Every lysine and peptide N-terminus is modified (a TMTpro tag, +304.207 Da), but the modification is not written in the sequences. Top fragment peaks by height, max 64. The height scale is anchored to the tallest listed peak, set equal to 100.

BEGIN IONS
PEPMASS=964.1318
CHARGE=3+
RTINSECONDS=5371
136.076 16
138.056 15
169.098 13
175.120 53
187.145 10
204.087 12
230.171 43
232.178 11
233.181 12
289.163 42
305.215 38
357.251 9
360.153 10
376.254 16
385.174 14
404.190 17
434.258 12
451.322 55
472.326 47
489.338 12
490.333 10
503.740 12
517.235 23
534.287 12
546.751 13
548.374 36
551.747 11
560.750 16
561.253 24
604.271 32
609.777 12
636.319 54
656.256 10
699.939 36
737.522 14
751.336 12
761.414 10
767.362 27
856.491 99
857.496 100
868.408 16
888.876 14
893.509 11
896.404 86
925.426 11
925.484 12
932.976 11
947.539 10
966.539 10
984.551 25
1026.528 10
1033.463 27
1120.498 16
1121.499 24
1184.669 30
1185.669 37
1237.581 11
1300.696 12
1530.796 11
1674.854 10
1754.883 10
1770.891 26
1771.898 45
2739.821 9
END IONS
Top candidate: ESDMEHSPSGTEDSLQPATDLLAR
Reliability: fairly high
Mods: only the fixed ones
Elemental formula: C113[13C]7H193N31[15N]2O47S
Precursor mass error: +3.9 ppm
Taxon: Mus musculus
Precursor neutral mass: 2889.374 Da
Assignments: 175.120 is y1 | 472.326 is y4 | 856.491 is y8 | 984.551 is y9 | 1184.669 is y11 | 1770.891 is y17 | 434.258 is b1 | 636.319 is b3 | 767.362 is b4 | 896.404 is b5 | 1033.463 is b6 | 517.235 is b6^2+ | 1120.498 is b7 | 560.750 is b7^2+ | 966.539 is y9-H2O | 551.747 is b7-H2O^2+ | 868.408 is a5 | 385.174 is internal PATD | 305.215 is cleaved tag | 857.496 is y8 isotope | 1185.669 is y11 isotope | 1771.898 is y17 isotope

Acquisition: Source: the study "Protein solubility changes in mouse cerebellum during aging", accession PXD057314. The sample material stems from Mus musculus. Conditions of this sample: run type: fraction series; material: cerebellum; fraction: 30. Digestion enzyme: trypsin. Data were collected with HCD fragmentation on Orbitrap Exploris 480.